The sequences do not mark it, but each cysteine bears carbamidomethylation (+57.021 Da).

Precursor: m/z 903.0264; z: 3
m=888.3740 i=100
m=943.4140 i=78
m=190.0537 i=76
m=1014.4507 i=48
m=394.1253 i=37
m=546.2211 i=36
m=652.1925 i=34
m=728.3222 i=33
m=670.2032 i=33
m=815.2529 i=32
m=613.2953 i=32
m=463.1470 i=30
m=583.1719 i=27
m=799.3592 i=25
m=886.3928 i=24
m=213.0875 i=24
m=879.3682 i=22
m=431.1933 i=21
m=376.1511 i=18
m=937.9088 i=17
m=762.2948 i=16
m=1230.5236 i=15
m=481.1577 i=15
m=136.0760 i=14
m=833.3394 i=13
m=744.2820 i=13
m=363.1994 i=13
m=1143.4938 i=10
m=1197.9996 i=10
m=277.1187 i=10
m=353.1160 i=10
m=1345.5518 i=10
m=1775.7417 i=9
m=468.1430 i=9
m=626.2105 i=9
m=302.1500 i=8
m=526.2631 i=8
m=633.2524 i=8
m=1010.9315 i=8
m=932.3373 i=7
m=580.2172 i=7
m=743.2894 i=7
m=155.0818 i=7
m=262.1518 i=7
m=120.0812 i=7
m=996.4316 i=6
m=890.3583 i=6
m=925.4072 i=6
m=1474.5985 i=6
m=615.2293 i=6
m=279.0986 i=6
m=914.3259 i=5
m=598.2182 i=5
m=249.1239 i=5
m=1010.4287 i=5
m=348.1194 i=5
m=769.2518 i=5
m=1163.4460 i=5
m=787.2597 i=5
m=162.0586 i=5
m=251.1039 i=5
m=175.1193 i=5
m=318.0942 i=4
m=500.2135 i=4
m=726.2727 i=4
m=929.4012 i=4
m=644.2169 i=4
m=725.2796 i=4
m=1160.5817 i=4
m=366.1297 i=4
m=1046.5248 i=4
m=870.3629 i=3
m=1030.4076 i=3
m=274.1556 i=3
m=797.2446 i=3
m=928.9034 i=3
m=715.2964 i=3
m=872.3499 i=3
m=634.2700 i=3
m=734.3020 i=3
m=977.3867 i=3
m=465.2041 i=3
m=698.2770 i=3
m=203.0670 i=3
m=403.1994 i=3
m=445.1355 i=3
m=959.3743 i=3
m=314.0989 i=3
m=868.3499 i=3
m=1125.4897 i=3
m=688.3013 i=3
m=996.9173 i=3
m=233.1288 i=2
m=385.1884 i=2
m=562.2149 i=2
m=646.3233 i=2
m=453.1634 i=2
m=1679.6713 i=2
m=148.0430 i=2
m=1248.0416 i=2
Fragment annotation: 175.1193 (y1), 262.1518 (y2), 363.1994 (y3), 526.2631 (y4), 613.2953 (y5), 728.3222 (y6), 799.3592 (y7), 886.3928 (y8), 943.4140 (y9), 1014.4507 (y10), 1143.4938 (y11), 1230.5236 (y12), 1345.5518 (y13), 1474.5985 (y14), 1775.7417 (y17), 888.3740 (y17²⁺), 937.9088 (y18²⁺), 190.0537 (b1), 353.1160 (b2), 468.1430 (b3), 583.1719 (b4), 670.2032 (b5), 932.3373 (b7), 925.4072 (y9-H2O), 996.4316 (y10-H2O), 1125.4897 (y11-H2O), 879.3682 (y17-H2O²⁺), 928.9034 (y18-H2O²⁺), 929.4012 (y18-NH3²⁺), 1010.4287 (y19-H2O²⁺), 1010.9315 (y19-NH3²⁺), 652.1925 (b5-H2O), 815.2529 (b6-H2O), 914.3259 (b7-H2O), 162.0586 (a1), 155.0818 (internal PG), 203.0670 (internal DS), 249.1239 (internal FE-CO), 251.1039 (internal SY), 277.1187 (internal FE), 279.0986 (internal YD), 302.1500 (internal PGF), 318.0942 (internal DDS), 348.1194 (internal DSY-H2O), 366.1297 (internal DSY), 394.1253 (internal YDD), 431.1933 (internal PGFE), 481.1577 (internal YDDS), 546.2211 (internal PGFED), 633.2524 (internal PGFEDS), 120.0812 (immonium F), 136.0760 (immonium Y)
Best hit: (ac)-M(ox)YDDSYVPGFEDSEAGSADSYTSR (very high)
Molecular formula: C114H159N27O48S
Calculated mass: 2706.0552 Da
Precursor mass error: +0.8 ppm
Matched intensity: 77%
Protein's organism: Homo sapiens
Order taken from the database: P8-F10

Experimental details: Sample from Homo sapiens. Protease for the digest: trypsin. For these spectra the fragmentation method was HCD.